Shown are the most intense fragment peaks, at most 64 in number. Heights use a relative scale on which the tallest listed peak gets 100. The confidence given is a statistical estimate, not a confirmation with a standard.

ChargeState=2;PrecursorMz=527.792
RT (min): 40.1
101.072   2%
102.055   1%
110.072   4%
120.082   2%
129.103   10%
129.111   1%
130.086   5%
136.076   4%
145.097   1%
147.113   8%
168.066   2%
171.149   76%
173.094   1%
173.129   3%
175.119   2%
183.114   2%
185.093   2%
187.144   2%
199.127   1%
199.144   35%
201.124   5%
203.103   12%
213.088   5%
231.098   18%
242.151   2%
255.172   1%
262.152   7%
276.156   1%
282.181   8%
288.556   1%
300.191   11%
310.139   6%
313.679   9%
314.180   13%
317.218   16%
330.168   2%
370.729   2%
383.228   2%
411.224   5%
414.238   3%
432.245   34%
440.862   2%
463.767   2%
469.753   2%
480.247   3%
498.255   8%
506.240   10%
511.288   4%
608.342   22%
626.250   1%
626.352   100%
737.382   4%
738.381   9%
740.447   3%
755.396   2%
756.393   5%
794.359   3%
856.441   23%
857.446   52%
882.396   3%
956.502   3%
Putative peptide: VVTEPPN(deam)GLK (98%)
Modifications: deamidation on N7
Intensity explained: 69%
Cleavages seen: 6 of 9
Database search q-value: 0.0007
Annotated peaks:
102.06 → immonium E
129.10 → y1-H2O
130.09 → y1-NH3
147.11 → y1
171.15 → a2
173.13 → internal VT-CO
183.11 → internal VT-H2O
185.09 → internal PN(deam)-CO
199.14 → b2
201.12 → internal VT
203.10 → internal TE-CO
213.09 → internal PN(deam)
231.10 → internal TE
282.18 → b3-H2O
300.19 → b3
310.14 → internal PPN(deam)
313.68 → y6++
317.22 → y3
330.17 → internal VTE
411.22 → b4-H2O
432.25 → y4
480.25 → internal PPN(deam)GL
626.35 → y6
737.38 → y7-H2O
755.40 → y7
856.44 → y8

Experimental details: Organism(s): Drosophila melanogaster. Sample conditions: strain: w1118; material: sperm from seminal vesicles; time: 7 days old; medium: cornmeal medium. Digestion enzyme: trypsin. The instrument was Q Exactive.